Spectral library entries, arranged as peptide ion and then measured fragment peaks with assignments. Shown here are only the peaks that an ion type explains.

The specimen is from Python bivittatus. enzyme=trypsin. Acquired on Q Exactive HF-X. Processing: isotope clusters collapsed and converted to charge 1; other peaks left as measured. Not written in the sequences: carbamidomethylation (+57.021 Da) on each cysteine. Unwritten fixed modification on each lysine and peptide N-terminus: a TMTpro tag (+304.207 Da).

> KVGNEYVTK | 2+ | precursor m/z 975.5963
305.214 (2.8) <intact tag>
451.320 (6.4) <y1>
552.368 (7.8) <y2>
651.436 (2.7) <y3>
709.521 (1.2) <a1>
737.516 (8.9) <b1>
814.500 (2.6) <y4>
836.585 (4.4) <b2>
893.606 (1.1) <b3>
943.543 (1.2) <y5>
1114.606 (4.7) <y7>
1136.692 (4.7) <b5>
1213.675 (5.4) <y8>
1271.762 (1.1) <a6>
1299.755 (6.9) <b6>
1370.826 (1.1) <a7>
1398.823 (7.4) <b7>
1499.872 (3.3) <b8>
1950.182 (100.0) <precursor>
How sure: 99%

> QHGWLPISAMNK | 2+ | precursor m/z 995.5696
305.214 (23.9) <intact tag>
405.278 (8.6) <a1>
433.273 (45.8) <b1>
451.320 (28.4) <y1>
542.337 (8.7) <a2>
565.363 (22.3) <y2>
570.332 (27.5) <b2>
627.353 (29.2) <b3>
696.404 (15.4) <y3>
767.440 (11.4) <y4>
785.438 (33.0) <a4>
813.432 (55.4) <b4>
854.472 (31.7) <y5>
898.522 (20.8) <a5>
909.491 (8.9) <b5-NH3>
926.516 (77.6) <b5>
1064.609 (100.0) <y7>
1136.653 (13.1) <b7>
1177.694 (21.4) <y8>
1363.771 (6.9) <y9>
1420.793 (14.1) <y10>
1539.810 (8.5) <b11>
1557.851 (15.8) <y11>
How sure: 90%

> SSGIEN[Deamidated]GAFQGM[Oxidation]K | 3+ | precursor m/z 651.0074
120.081 (100.0) <Imm-F>
145.061 (9.5) <internal SG>
173.056 (7.7) <internal N[Deamidated]G>
244.093 (7.0) <internal N[Deamidated]GA>
276.134 (14.7) <internal FQ>
284.087 (11.1) <internal EN[Deamidated]G-H2O>
302.098 (7.3) <internal EN[Deamidated]G>
305.214 (13.5) <intact tag>
392.246 (12.3) <b1>
451.320 (52.5) <y1>
479.278 (7.4) <b2>
534.357 (18.8) <y2-CH4SO>
536.300 (51.8) <b3>
591.378 (63.9) <y3-CH4SO>
598.355 (12.8) <y2>
621.389 (20.2) <a4>
649.384 (76.2) <b4>
655.376 (46.9) <y3>
719.437 (12.0) <y4-CH4SO>
765.425 (16.8) <y4-H2O>
766.409 (8.0) <y4-NH3>
778.426 (59.0) <b5>
783.436 (10.6) <y4>
893.454 (20.5) <b6>
922.480 (8.2) <a7>
950.474 (34.7) <b7>
993.516 (11.5) <a8>
1003.501 (7.5) <b8-H2O>
1021.512 (41.1) <b8>
How sure: 99%